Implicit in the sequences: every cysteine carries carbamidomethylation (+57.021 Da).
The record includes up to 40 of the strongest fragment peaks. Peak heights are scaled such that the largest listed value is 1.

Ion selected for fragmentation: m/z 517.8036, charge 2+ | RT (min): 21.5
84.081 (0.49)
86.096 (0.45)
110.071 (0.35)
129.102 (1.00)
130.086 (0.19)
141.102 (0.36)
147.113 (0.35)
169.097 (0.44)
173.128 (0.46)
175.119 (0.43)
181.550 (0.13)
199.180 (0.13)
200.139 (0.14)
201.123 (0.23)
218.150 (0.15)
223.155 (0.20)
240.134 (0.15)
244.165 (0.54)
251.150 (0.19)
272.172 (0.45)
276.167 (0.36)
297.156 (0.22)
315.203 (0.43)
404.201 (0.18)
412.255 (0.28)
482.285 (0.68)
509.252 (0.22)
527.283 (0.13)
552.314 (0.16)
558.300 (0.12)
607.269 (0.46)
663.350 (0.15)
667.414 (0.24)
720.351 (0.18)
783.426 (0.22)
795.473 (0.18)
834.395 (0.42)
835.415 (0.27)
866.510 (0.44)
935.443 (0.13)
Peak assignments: 147.113 [y1 +K], 244.165 [y2 +P], 315.203 [y3 +A], 412.255 [y4 +P], 667.414 [y6 +K[Propionyl]A], 795.473 [y7 +Q], 866.510 [y8 +A], 482.285 [y9²⁺ +P], 169.097 [b2 +AP], 240.134 [b3 +A], 552.314 [b5 +QK[Propionyl]], 129.102 [y1-H2O], 130.086 [y1-NH3], 141.102 [a2], 297.156 [int PAQ], 84.081 [imm. K-NH3]
Candidate: APAQK[Propionyl]APAPK
Match probability: 90%
Precursor error: +0.6 ppm
Explained intensity: 50%
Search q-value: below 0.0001
Precursor neutral mass: 1033.593 Da

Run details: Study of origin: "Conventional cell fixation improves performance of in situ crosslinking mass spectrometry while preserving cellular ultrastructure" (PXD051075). Organisms in this study: Escherichia coli and Homo sapiens. Recorded for this sample: strain: A549; material: cells; treatment: no fixation; dose: 1 mM labeling reagent; time: 30 min labeling; medium: Ham's F-12K with 10% FBS. Digest: trypsin. Setup: Orbitrap Eclipse, HCD.